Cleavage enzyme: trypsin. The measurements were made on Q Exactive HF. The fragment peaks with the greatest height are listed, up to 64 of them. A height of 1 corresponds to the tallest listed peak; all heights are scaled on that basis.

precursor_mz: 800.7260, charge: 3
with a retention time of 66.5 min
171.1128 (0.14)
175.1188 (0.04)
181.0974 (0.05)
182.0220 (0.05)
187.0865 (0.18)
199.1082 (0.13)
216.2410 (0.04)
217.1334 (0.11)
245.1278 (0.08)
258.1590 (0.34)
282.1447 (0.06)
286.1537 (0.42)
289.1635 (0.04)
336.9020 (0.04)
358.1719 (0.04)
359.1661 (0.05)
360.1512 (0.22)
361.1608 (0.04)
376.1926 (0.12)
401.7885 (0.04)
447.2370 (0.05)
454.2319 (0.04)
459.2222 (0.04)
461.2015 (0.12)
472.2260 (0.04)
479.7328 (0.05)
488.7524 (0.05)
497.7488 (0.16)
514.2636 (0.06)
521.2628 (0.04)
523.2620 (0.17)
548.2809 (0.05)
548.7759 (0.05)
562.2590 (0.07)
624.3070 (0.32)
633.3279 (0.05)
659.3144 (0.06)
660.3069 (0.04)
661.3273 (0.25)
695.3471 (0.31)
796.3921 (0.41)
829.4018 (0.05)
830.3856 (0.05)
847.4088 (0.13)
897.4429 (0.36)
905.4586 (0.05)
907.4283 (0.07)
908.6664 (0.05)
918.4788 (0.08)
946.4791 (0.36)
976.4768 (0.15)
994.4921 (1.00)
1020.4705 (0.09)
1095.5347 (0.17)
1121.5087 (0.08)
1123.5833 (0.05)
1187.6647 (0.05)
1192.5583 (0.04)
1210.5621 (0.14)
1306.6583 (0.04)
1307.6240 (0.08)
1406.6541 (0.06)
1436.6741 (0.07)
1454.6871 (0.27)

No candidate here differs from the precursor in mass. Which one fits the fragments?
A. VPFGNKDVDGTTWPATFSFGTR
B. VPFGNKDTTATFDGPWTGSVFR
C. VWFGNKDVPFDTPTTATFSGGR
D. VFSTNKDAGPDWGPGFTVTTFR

Candidate C, VWFGNKDVPFDTPTTATFSGGR. Matched b and y ions per candidate: 1 for A, 1 for B, 18 for C and 1 for D.

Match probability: 99%
Explained peaks:
| m/z | ion |
|---|---|
| 994.49 | y10 |
| 286.15 | b2 |
| 796.39 | y8 |
| 946.48 | b8 |
| 897.44 | y9 |
| 258.16 | a2 |
| 624.31 | y6 |
| 695.35 | y7 |
| 1454.69 | y14 |
| 360.15 | int. PFD |
| 1095.53 | y11 |
| 523.26 | y5 |
| 497.75 | y10++ |
| 976.48 | y10-H2O |
| 171.11 | int. TP-CO |
| 1210.56 | y12 |
| 847.41 | b7 |
| 199.11 | int. TP |
| 376.19 | y4 |
| 461.20 | int. PFDT |
| 217.13 | int. PF-CO |
| 245.13 | int. PF |
| 918.48 | a8 |
| 1436.67 | y14-H2O |
| 1406.65 | b12 |
| 447.24 | int. FGNK |
| 181.10 | int. TP-H2O |
| 359.17 | y4-NH3 |
| 548.28 | y11++ |
| 830.39 | b7-NH3 |
| 829.40 | b7-H2O |
| 459.22 | int. DVPF |
| 472.23 | b4-H2O |
| 175.12 | y1 |
| 289.16 | y3 |
| 1192.56 | y12-H2O |
| 358.17 | int. NKD |